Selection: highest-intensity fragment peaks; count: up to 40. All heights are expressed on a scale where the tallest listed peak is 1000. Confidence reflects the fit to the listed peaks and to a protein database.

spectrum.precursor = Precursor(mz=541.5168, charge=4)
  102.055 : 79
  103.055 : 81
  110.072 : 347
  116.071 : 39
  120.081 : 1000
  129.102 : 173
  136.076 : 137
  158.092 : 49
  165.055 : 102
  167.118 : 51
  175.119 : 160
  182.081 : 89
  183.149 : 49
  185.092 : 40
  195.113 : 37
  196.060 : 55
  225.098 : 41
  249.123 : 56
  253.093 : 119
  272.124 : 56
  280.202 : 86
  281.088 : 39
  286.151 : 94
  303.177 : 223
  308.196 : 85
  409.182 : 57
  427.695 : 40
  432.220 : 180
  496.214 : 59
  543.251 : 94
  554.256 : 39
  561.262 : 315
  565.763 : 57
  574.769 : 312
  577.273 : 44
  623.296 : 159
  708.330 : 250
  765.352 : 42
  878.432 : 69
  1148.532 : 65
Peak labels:
imm E 102.055
imm H 110.072
imm F 120.081
a1 129.102
y1-NH3 158.092
int(PP-CO) 167.118
y1 175.119
int(PP) 195.113
int(HS) 225.098
int(DH) 253.093
b2 272.124
y2-NH3 286.151
y2 303.177
int(PPL) 308.196
b3 409.182
y3 432.220
b4 496.214
y4-H2O 543.251
y4 561.262
b10-H2O²⁺ 565.763
b10²⁺ 574.769
b5-H2O 577.273
b11²⁺ 623.296
y5 708.330
b7-H2O 765.352
b8-H2O 878.432
b10 1148.532
Putative peptide: (+57.02)-VDHSVTSLHDPPLFEEQR
Confidence in the match: fair
Observed mass: 2162.038 Da

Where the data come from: Taxon: Mus musculus. The study used heparin affinity proteomics to identify heparin-binding proteins in pancreas and plasma of normal mice and mice with caerulein-induced acute pancreatitis. This dataset covers the heparin-bound fraction of plasma from normal mice and mice with acute pancreatitis. Recorded for this sample: strain: CD1; material: plasma; extract: heparin-bound fraction; health: normal pancreas. Cleavage enzyme: trypsin. MS instrument: Q Exactive.